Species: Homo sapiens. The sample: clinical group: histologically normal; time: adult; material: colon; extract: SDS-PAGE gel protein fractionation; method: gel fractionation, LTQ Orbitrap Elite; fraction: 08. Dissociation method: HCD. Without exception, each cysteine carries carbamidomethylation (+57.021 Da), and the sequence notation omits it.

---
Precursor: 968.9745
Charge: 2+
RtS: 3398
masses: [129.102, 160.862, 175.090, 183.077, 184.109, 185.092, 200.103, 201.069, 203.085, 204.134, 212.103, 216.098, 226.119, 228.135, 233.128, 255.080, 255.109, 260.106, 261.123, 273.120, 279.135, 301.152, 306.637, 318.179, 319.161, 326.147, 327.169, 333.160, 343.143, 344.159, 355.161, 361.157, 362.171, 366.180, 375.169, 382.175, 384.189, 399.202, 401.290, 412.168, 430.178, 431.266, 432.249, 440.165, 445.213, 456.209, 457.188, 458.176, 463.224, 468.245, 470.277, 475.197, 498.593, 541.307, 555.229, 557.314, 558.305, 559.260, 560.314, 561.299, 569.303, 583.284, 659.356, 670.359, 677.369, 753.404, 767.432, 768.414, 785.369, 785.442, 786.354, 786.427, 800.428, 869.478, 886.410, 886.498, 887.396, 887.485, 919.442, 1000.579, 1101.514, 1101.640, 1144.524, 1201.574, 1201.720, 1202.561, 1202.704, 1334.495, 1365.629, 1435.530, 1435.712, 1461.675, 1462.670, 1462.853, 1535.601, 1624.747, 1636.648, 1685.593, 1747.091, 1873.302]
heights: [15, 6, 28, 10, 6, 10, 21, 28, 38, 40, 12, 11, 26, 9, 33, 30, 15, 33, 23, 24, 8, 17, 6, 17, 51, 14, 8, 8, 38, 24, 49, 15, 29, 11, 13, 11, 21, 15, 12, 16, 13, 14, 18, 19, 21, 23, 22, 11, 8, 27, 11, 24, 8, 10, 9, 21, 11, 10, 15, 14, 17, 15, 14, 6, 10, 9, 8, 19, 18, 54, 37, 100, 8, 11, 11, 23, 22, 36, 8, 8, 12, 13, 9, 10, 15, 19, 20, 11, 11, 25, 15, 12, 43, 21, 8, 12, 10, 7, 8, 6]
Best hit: MAGTNPYTTITPQEIN[Deamidated]GK, 0.55 / MAGTNPYTTITPQEINGK via the M+1 peak, 0.25 / MAGTNPYTTITPQ[Deamidated]EINGK, 0.05
Protein: Alpha-actinin-1 (ACTN1, P12814) | Protein's organism: Homo sapiens | Neutral mass: 1935.934 Da
Fragment annotation (first sequence): y3 (319.161) | y2 (204.134) | b2 (203.085) | b4-H2O (343.143) | b3 (260.106) | a2 (175.090) | b5 (475.197) | b5-H2O (457.188) | y4 (432.249) | y3-H2O (301.152) | b4 (361.157) | y1-H2O (129.102) | b5-NH3 (458.176) | b6-NH3 (555.229) | a4 (333.160)